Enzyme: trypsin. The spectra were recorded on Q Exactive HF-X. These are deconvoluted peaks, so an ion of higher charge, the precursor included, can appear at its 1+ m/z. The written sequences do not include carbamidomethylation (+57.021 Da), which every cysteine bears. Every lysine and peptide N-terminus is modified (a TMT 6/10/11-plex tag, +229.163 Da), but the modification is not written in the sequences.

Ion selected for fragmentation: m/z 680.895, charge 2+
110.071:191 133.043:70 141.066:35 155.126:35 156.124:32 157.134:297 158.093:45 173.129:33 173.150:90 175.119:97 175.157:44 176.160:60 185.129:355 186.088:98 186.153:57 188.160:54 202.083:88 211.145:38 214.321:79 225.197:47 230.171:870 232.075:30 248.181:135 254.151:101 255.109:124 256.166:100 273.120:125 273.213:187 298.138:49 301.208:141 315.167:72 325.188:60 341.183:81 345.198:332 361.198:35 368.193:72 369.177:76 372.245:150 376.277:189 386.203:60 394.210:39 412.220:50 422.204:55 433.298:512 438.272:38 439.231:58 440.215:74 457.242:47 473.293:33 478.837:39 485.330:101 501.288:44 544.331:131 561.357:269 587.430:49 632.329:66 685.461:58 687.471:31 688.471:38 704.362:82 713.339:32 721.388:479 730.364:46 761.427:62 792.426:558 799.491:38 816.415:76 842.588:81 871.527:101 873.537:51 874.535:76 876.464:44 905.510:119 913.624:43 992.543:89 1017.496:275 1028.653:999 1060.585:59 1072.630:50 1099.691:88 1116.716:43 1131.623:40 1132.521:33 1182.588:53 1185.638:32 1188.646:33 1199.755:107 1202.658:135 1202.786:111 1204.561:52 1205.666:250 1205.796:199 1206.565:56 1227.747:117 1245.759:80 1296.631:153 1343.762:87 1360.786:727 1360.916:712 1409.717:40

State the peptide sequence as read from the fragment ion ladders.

For precursor m/z 680.895 and charge 2+: neutral mass 1359.775 Da.

From a start of one proton (1.007), the b ions read from the N-terminal end:
b1 301.208: +300.201 = A with the terminal +229.16
b2 372.245: +71.037 = A
b3 485.330: +113.085 = L/I
b4 842.588: +357.258 = K(+229.16)
b5 913.624: +71.036 = A
b6 1028.653: +115.029 = D
b7 1099.691: +71.038 = A
b8 1227.747: +128.056 = Q
Going from the last b ion to the whole peptide (MH+ minus water): 115.03 = D

Spectrum assigned to AALKADAQD (calc. 1359.776 Da). Note that the steps do not separate L from I.

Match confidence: 99%
Peak identities:
230.171,tag ion
273.213,a1+
301.208,b1+
372.245,b2+
485.330,b3+
842.588,b4+
876.464,y6+
913.624,b5+
1028.653,b6+
1060.585,y8+
1099.691,b7+
1199.755,a8+
1227.747,b8+
1360.786,prec+